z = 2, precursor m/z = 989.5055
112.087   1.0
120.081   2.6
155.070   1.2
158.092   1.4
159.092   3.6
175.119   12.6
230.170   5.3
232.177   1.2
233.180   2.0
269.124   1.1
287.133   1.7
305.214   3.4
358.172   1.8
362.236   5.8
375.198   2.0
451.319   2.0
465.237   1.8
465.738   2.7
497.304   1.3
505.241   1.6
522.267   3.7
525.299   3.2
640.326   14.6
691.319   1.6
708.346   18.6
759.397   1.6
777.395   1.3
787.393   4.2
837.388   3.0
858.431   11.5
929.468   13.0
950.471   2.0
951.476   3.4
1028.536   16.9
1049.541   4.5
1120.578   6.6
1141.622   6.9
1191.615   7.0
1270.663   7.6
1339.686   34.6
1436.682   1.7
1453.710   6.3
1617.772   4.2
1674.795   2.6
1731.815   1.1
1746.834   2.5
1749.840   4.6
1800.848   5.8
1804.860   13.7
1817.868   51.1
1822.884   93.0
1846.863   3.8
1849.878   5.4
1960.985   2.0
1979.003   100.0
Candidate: [+304.2071]-GYDFAAVLEWFAER, near certain, 99%
Modifications: a TMTpro tag on the N-terminus
Chemical formula: C88[13C]7H133N19[15N]2O25
Error: +0.4 ppm
Share of listed intensity explained: 33%
Backbone bonds with an ion: 12 of 13
Measured neutral mass: 1976.996 Da
Identified fragments:
- y(1) +R, 175.119
- y(3) +AE, 375.198
- y(4) +F, 522.267
- y(5) +W, 708.346
- y(6) +E, 837.388
- y(7) +L, 950.471
- y(8) +V, 1049.541
- y(9) +A, 1120.578
- y(10) +A, 1191.615
- y(12) +DF, 1453.710
- b(1) +[+304.2071]-G, 362.236
- b(2) +Y, 525.299
- b(3) +D, 640.326
- b(4) +F, 787.393
- b(5) +A, 858.431
- b(6) +A, 929.468
- b(7) +V, 1028.536
- b(8) +L, 1141.622
- b(9) +E, 1270.663
- y(1)-17, 158.092
- y(2)-17, 287.133
- y(3)-17, 358.172
- y(4)-17, 505.241
- y(5)-17, 691.319
- y(12)-17, 1436.682
- a(2), 497.304
- a(4), 759.397
- immonium R-17, 112.087
- immonium F, 120.081
- immonium W, 159.092
- whole tag, 305.214

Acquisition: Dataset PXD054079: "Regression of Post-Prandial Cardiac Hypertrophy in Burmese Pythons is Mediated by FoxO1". Species sampled: Python bivittatus. The sample: material: heart ventricle tissue; mixed: pooled feeding timepoints (TMT multiplex). Peptides were produced with trypsin as the protease. The experiment used Q Exactive HF-X as its mass spectrometer. These are deconvoluted peaks, so an ion of higher charge, the precursor included, can appear at its 1+ m/z.